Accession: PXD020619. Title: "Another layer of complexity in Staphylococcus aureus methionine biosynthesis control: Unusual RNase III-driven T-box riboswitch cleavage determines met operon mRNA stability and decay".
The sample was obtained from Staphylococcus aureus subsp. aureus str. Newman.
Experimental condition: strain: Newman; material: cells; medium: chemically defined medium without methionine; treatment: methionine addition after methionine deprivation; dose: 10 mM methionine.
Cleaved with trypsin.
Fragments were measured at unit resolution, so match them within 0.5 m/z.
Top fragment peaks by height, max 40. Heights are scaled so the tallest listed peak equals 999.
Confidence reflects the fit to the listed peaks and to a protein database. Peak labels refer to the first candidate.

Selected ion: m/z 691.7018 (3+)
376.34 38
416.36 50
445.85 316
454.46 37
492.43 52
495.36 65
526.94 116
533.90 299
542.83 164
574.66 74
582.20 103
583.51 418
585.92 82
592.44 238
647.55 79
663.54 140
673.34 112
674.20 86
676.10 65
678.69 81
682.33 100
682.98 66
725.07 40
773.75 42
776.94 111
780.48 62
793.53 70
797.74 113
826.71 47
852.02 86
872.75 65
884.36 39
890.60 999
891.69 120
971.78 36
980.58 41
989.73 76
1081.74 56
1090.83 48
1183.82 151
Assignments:
416.36  y3
678.69  y5
793.53  y6
890.60  y7
445.85  y7++
989.73  y8
495.36  y8++
1090.83  y9
980.58  y18++
492.43  b10++
542.83  b11++
1183.82  b12
592.44  b12++
663.54  b7-H2O
533.90  b11-H2O++
891.69  y7 isotope
Suggested sequence: IGVGRPTNGMTVPDYVLQR (prob. 0.90)
Calculated monoisotopic mass: 2072.0837 Da; Mass error: -0.1 ppm; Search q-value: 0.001; Source protein: Peptidyl-tRNA hydrolase (pth, A6QEF5); Neutral mass: 2072.084 Da